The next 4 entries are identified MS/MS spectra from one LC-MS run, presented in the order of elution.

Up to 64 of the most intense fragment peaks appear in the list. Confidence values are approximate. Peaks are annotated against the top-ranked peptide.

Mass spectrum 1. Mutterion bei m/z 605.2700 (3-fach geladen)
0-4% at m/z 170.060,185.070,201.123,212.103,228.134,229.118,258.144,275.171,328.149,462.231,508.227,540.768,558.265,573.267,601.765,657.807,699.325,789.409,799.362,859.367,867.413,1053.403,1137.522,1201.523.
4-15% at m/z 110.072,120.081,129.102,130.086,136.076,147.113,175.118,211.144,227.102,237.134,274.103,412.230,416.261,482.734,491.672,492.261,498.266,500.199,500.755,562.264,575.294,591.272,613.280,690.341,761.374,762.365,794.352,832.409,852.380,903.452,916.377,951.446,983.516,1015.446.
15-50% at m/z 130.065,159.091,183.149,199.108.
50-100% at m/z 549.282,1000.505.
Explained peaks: y1+ +K (147.113) | y5+ (562.264) | y6+ +H (699.325) | y8+ +GC(cam) (916.377) | y9+ +V (1015.446) | y9++ (508.227) | y10+ +W (1201.523) | y11++ +L (657.807) | y14++ +TGD (794.352) | b2+ +PE (227.102) | b3+ +T (328.149) | b5+ +GD (500.199) | b6+ +L (613.280) | b7+ +W (799.362) | y1-H2O+ (129.102) | y1-NH3+ (130.086) | y5-CH4SO+ (498.266) | y8-CH4SO+ (852.380) | y9-CH4SO+ (951.446) | y10-CH4SO+ (1137.522) | a2+ (199.108) | int(TGD) (274.103) | imm(H) (110.072) | imm(W) (159.091)
Suggested sequence: PETGDLWVGC(cam)HPNGM(ox)K
Assignment confidence: high
Protein match: Serum paraoxonase/arylesterase 1 (PON1, P27169)
Observed mass: 1812.788 Da
Order not fixed by the main ion series: P1-E2, G4-D5, G9-C10, P12-M15

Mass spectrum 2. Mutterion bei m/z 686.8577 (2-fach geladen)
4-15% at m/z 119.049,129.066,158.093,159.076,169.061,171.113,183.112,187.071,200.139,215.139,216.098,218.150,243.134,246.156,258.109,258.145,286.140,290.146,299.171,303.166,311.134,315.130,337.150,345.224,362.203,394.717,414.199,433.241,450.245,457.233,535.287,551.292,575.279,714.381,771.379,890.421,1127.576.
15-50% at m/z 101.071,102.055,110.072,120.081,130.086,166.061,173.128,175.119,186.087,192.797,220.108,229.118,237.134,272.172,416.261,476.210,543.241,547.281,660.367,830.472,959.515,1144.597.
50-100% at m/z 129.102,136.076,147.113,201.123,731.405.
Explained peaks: y1+ +K (147.113) | y3+ +NT (362.203) | y4+ +A (433.241) | y5+ +N (547.281) | y6+ +L (660.367) | y7+ +A (731.405) | y8+ +V (830.472) | y9+ +E (959.515) | y11+ +GQ (1144.597) | b2+ +DL (229.118) | b3+ +G (286.140) | b4+ +Q (414.199) | b5+ +E (543.241) | y1-H2O+ (129.102) | y1-NH3+ (130.086) | y7-NH3+ (714.381) | y10-H2O++ (535.287) | y11-NH3+ (1127.576) | a2+ (201.123) | a3+ (258.145) | int(GQ-CO) (158.093) | int(LG) (171.113) | int(GQ) (186.087) | int(NT) (216.098) | int(QE) (258.109) | int(LGQ) (299.171) | int(GQE) (315.130) | imm(Q) (101.071) | imm(E) (102.055)
Suggested sequence: DLGQEVALNANTK
Assignment confidence: high
Protein match: Apolipoprotein B-100 (APOB, P04114)
Observed mass: 1371.701 Da
Order not fixed by the main ion series: D1-L2, N11-T12

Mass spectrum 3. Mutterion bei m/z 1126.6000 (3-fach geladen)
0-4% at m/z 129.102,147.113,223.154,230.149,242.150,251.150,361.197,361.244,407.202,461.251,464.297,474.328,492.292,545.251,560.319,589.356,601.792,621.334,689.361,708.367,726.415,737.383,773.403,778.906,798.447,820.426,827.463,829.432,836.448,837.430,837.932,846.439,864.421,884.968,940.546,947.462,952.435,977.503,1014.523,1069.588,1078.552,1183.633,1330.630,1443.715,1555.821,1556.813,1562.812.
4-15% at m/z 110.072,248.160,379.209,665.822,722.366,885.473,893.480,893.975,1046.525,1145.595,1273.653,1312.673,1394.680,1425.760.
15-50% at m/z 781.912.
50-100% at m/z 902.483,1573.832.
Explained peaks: y1+ +K (147.113) | y2+ +T (248.160) | y3+ +I (361.244) | y4+ +I (474.328) | y5+ +D (589.356) | y6+ +H (726.415) | y7+ +T (827.463) | y8+ +L (940.546) | y9+ +E (1069.588) | y10+ +N (1183.633) | y11+ +E (1312.673) | y12+ +L (1425.760) | y13+ +H (1562.812) | y13++ (781.912) | y15++ +LQ (902.483) | y1-H2O+ (129.102) | y2-H2O+ (230.149) | y13-NH3++ (773.403) | y14-NH3++ (837.430) | y15-H2O++ (893.480) | y15-NH3++ (893.975) | b15-H2O+ (1556.813) | b15-H2O++ (778.906) | b26-H2O++ (1443.715) | int(HL-CO) (223.154) | int(LQ) (242.150) | int(HL) (251.150) | int(LQH) (379.209) | int(LQHL) (492.292) | imm(H) (110.072) | y14-NH3++ M+1 (837.932)
Suggested sequence: LGNATAIFFLPDEGKLQHLENELTHDIITK
Assignment confidence: fairly high
Protein match: Alpha-1-antitrypsin (SERPINA1, P01009)
Observed mass: 3376.778 Da
Order not fixed by the main ion series: L1-K15, L16-Q17

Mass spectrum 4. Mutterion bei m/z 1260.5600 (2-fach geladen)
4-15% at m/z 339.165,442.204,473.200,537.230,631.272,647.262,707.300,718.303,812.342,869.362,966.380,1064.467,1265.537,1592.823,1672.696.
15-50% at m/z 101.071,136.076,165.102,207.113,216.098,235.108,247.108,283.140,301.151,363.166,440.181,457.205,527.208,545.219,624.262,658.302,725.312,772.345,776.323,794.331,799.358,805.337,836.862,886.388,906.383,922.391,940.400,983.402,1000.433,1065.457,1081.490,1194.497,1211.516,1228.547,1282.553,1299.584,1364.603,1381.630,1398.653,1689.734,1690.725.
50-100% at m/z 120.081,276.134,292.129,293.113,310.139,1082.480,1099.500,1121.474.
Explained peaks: y2+ +QY (310.139) | y3+ +F (457.205) | y5+ +SS (631.272) | y6+ +S (718.303) | y7+ +S (805.337) | y8+ +T (906.383) | y10+ +SQ (1121.474) | b3+ +NSV (301.151) | b5+ +DE (545.219) | b6+ +L (658.302) | b7+ +N (772.345) | b8+ +N (886.388) | b9+ +N (1000.433) | b10+ +V (1099.500) | b11+ +E (1228.547) | b12+ +A (1299.584) | b13+ +V (1398.653) | y2-H2O+ (292.129) | y2-NH3+ (293.113) | y3-NH3+ (440.181) | b3-H2O+ (283.140) | b5-H2O+ (527.208) | b8-NH3+ (869.362) | b9-NH3+ (983.402) | b10-H2O+ (1081.490) | b10-NH3+ (1082.480) | b11-NH3+ (1211.516) | b12-NH3+ (1282.553) | b13-NH3+ (1381.630) | int(SF-CO) (207.113) | int(SQ) (216.098) | int(SF) (235.108) | int(FQ) (276.134) | int(SFQ) (363.166) | int(NNNV) (442.204) | imm(Q) (101.071) | imm(F) (120.081) | imm(Y) (136.076)
Suggested sequence: NSVDELNNNVEAVSQTSSSSFQY as its M+1 isotope
Assignment confidence: fairly high
Protein match: Fibrinogen beta chain (FGB, P02675)
Observed mass: 2519.105 Da (M+1 peak)
Order not fixed by the main ion series: N1-V3, D4-E5, S14-Q15, Q22-Y23

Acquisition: The material is from Homo sapiens. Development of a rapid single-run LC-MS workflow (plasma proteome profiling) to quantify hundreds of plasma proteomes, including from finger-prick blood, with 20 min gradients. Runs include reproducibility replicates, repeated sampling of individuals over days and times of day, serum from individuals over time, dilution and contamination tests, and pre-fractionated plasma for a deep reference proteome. Fragmentation used: HCD.